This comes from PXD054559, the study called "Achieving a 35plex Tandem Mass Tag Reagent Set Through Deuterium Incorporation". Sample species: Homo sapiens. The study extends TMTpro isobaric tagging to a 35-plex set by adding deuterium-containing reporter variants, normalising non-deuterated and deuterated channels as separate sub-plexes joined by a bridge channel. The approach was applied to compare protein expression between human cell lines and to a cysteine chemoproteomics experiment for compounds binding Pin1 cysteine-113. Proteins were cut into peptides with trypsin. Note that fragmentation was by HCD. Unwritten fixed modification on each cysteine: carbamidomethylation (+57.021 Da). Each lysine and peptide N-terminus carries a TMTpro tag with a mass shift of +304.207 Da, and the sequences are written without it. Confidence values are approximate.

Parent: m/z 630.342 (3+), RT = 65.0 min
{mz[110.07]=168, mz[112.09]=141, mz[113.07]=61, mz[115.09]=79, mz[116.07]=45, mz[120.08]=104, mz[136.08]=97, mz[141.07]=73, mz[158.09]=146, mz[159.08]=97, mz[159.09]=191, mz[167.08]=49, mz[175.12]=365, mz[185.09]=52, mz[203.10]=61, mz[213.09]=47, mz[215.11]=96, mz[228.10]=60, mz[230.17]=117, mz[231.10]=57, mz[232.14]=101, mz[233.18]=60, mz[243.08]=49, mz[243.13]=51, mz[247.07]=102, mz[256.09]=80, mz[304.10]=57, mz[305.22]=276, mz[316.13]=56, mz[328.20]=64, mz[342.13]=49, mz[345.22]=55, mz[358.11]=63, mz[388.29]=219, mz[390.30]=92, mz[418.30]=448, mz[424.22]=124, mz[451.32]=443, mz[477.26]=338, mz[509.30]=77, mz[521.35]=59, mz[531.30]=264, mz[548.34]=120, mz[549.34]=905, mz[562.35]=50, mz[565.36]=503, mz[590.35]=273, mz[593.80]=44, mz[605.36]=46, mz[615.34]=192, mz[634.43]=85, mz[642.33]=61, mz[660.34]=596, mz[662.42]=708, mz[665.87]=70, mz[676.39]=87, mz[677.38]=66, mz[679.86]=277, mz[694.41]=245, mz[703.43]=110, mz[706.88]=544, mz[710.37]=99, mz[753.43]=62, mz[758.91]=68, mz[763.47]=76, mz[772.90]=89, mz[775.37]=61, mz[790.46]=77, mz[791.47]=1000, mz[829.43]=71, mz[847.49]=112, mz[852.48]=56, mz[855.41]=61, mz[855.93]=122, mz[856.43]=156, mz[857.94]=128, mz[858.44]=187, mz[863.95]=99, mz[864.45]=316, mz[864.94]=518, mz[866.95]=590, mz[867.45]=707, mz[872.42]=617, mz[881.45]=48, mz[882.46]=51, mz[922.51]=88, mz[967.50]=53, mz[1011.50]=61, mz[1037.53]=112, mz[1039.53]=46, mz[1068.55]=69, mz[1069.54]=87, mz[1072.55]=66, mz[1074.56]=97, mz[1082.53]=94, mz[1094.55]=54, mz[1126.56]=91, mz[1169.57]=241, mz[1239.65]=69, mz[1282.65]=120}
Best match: GDILSARPDEWLGR
Estimated confidence: 90%
Other candidates: none close
Chemical formula: C77[13C]7H134N22[15N]2O25; Calculated mass: 1888.0128 Da; Protein: Chondroitin sulfate glucuronyltransferase (CHPF2, Q9P2E5); Residues: 248-261; Order taken from the database: G1-D2, A6-R7
Peak assignments: y1+ +R = 175.12; y2+ +G = 232.14; y3+ +L = 345.22; y4+ +W = 531.30; y5+ +E = 660.34; y6+ +D = 775.37; y7+ +P = 872.42; y10++ +SAR = 593.80; y12++ +IL = 706.88; b2+ +GD = 477.26; b3+ +I = 590.35; b4+ +L = 703.43; b5+ +S = 790.46; b7++ +AR = 509.30; b9++ +PD = 615.34; b10++ +E = 679.86; b11++ +W = 772.90; y1-NH3+ = 158.09; y2-NH3+ = 215.11; y3-NH3+ = 328.20; y5-H2O+ = 642.33; y8-NH3+ = 1011.50; y9-NH3+ = 1082.53; y10-NH3+ = 1169.57; y11-NH3+ = 1282.65; a3+ = 562.35; int PDE = 342.13; imm R-NH3 = 112.09; imm W = 159.09; cleaved tag = 305.22